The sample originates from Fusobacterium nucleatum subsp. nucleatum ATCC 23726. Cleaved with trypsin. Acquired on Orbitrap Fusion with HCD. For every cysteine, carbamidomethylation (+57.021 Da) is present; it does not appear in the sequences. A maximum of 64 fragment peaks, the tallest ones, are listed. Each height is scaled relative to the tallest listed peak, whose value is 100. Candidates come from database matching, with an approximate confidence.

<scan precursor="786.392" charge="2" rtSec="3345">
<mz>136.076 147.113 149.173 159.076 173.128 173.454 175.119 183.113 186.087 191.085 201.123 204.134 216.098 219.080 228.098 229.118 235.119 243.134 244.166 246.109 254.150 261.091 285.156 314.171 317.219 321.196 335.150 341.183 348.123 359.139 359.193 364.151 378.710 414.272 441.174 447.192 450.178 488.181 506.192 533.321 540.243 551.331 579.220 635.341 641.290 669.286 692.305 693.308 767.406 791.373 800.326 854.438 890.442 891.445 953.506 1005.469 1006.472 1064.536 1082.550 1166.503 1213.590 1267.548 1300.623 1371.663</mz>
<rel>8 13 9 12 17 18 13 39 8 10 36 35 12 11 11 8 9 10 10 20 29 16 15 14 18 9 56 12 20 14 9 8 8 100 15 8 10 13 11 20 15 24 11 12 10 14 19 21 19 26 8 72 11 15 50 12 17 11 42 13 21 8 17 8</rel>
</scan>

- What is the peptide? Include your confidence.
  ISASMEVSSEHPLGK [0.99]

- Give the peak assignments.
  147.113: y1+, 204.134: y2+, 317.219: y3+, 414.272: y4+, 551.331: y5+, 767.406: y7+, 854.438: y8+, 953.506: y9+, 1082.550: y10+, 1213.590: y11+, 1300.623: y12+, 1371.663: y13+, 201.123: b2+, 359.193: b4+, 1064.536: y10-H2O+, 183.113: b2-H2O+, 254.150: b3-H2O+, 341.183: b4-H2O+, 173.128: a2+, 244.166: a3+, 159.076: int SA, 191.085: int SM-CO, 219.080: int SM, 228.098: int SAS-H2O, 229.118: int EV, 235.119: int HP, 246.109: int SAS, 261.091: int ME, 348.123: int SME, 441.174: int SSEH, 447.192: int SMEV